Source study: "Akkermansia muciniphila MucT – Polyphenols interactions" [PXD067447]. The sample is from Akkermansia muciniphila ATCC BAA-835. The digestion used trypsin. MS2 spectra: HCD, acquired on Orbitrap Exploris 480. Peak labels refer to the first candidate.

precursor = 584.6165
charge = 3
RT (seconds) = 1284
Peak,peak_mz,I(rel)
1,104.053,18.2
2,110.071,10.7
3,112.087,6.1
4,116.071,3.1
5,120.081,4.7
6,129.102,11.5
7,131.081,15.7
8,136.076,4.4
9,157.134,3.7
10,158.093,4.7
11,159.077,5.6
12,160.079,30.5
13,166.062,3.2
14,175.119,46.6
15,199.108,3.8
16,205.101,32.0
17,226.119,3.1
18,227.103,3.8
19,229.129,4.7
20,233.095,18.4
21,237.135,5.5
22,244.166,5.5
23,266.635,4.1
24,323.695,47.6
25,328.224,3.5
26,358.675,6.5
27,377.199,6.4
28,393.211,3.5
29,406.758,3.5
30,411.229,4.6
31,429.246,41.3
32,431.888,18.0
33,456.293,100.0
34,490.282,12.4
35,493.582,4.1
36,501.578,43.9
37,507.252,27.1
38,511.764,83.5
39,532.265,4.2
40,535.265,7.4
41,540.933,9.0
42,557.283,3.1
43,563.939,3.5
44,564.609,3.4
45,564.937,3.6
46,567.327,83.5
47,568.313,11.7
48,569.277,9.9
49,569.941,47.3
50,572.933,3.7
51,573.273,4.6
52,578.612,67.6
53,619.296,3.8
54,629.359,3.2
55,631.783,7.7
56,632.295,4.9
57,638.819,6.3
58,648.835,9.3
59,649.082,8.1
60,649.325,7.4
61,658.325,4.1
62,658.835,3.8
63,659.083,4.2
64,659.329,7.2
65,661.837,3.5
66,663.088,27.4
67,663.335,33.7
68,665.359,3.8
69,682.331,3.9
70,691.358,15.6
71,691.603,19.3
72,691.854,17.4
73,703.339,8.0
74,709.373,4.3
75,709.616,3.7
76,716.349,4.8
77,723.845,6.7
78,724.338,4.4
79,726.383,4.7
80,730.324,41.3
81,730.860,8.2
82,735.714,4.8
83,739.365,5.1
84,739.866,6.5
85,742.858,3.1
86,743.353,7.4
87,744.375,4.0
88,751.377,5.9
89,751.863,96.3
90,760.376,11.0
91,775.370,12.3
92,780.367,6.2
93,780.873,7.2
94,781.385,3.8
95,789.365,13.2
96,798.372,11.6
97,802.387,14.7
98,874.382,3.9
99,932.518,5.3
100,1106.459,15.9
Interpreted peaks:
175.119: y1
377.199: y3
490.282: y4
323.695: y5²⁺
511.764: y9²⁺
569.277: y10²⁺
760.376: y13²⁺
507.252: y13³⁺
540.933: y14³⁺
233.095: b2
730.324: b6
1106.459: b10
631.783: b11²⁺
723.845: b13²⁺
789.365: b14²⁺
158.093: y1-NH3
629.359: y5-NH3
638.819: y11-NH3²⁺
703.339: y12-NH3²⁺
751.377: y13-H2O²⁺
751.863: y13-NH3²⁺
802.387: y14-NH3²⁺
780.367: b14-H2O²⁺
205.101: a2
578.612: precursor-H2O³⁺
199.108: int. TP
227.103: int. PE
104.053: imm. M
112.087: imm. R-NH3
120.081: imm. F
780.873: b14-H2O²⁺+i
Ranked matches:
  MTPERDGGFDRLAMR - 99%
Elemental formula: C72H118N24O23S2
Error: +1.9 ppm
Backbone bonds with an ion: 9 of 14
Protein match: Transcriptional regulator, AsnC family (Amuc_1770, B2UMN2)
Protein's organism: Akkermansia muciniphila
Order not shown by the fragments: P3-R5, G7-D10